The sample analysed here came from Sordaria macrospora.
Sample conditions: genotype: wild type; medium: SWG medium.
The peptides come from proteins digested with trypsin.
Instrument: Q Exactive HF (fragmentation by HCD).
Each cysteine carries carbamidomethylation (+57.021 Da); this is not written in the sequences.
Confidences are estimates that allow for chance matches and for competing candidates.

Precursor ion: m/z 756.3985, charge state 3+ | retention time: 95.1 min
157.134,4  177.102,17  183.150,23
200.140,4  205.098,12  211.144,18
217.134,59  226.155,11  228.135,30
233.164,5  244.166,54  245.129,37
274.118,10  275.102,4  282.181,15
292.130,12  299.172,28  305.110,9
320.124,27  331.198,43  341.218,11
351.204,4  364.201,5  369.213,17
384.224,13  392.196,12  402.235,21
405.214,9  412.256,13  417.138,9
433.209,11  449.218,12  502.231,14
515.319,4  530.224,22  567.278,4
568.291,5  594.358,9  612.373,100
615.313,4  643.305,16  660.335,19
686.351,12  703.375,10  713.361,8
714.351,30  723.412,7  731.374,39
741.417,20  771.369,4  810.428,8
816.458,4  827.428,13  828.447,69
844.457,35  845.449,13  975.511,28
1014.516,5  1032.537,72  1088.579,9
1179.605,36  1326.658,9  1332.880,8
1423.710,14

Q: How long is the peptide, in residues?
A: 21 amino acid residues.

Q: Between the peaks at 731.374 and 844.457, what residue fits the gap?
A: Gap 113.083: leucine or isoleucine (L/I), residue mass 113.084.

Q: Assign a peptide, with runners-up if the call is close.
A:
1. N(deam)GFINLALPFFGFSEPIASPK 0.90

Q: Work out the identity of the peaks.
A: 177.10 is GF-CO internal, 183.15 is LP-CO internal, 200.14 is IN-CO internal, 205.10 is GF internal, 211.14 is LP internal, 217.13 is PF-CO internal, 226.16 is y(2)-H2O, 228.14 is IN internal, 244.17 is y(2), 245.13 is PF internal, 282.18 is ALP internal, 292.13 is a(3), 299.17 is NLA internal, 320.12 is b(3), 331.20 is y(3), 341.22 is INL internal, 369.21 is PIAS internal, 384.22 is y(4)-H2O, 392.20 is PFF internal, 402.24 is y(4), 405.21 is a(4), 412.26 is INLA internal, 433.21 is b(4), 449.22 is PFFG internal, 515.32 is y(5), 530.22 is b(5)-NH3, 594.36 is y(6)-H2O, 612.37 is y(6), 643.31 is b(6)-NH3, 660.34 is b(6), 703.38 is a(7), 713.36 is b(7)-H2O, 714.35 is b(7)-NH3, 731.37 is b(7), 741.42 is y(7), 816.46 is a(8), 827.43 is b(8)-NH3, 828.45 is y(8), 844.46 is b(8), 975.51 is y(9), 1032.54 is y(10), 1088.58 is b(10), 1179.61 is y(11)

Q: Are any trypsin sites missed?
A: None present.